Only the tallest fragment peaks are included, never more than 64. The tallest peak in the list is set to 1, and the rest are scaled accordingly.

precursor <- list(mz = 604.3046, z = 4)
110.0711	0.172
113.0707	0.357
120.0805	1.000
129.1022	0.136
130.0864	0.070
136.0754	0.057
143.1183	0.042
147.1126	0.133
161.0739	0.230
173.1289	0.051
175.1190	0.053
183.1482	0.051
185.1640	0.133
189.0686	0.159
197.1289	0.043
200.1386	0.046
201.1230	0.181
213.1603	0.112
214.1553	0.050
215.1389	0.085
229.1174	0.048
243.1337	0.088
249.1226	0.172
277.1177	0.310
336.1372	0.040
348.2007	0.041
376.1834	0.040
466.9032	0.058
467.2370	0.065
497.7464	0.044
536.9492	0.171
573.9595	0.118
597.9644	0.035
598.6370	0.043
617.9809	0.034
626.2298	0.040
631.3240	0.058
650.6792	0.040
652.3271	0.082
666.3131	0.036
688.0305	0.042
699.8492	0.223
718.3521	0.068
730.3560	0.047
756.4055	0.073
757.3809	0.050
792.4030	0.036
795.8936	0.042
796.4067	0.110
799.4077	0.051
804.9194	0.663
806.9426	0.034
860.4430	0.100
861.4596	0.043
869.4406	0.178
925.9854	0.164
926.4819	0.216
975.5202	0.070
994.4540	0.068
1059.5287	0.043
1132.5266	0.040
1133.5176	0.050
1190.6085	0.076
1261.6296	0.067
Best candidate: GMFEVLEPLHAMMERGPQTLK
Estimated probability: 0.99
Mods: none
Monoisotopic mass: 2413.1956 Da
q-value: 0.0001
Residues the ladder does not order: G1-M2, P8-L9, M12-L20
Ions assigned: 110.07: imm H | 120.08: imm F | 129.10: y1-H2O+ | 130.09: y1-NH3+ | 147.11: y1+ | 161.07: a2+ | 185.16: int VL-CO | 189.07: b2+ | 197.13: int TL-H2O | 201.12: int EV-CO | 213.16: int VL | 215.14: int TL | 229.12: int EV | 243.13: int LE | 249.12: int FE-CO | 277.12: int FE | 336.14: b3+ | 348.20: int PLH | 376.18: int FEV | 466.90: y12+++ | 467.24: y12+++ M+1 | 536.95: y14+++ | 631.32: y11++ | 650.68: y17+++ | 699.85: y12++ | 796.41: y14-NH3++ | 804.92: y14++ | 860.44: y15-H2O++ | 869.44: y15++ | 925.99: y16++ | 926.48: y16++ M+1 | 975.52: y17++ | 1190.61: y10+ | 1261.63: y11+

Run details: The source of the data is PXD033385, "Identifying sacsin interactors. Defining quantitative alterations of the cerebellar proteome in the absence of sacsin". Species listed for the study: Homo sapiens and Mus musculus. Recorded for this sample: strain: C57BL/6; material: cerebellum; genotype: wild type; extract: whole tissue lysate (8 M urea); method: Orbitrap Exploris 480. Proteolytic enzyme: trypsin. Ions fragmented via HCD.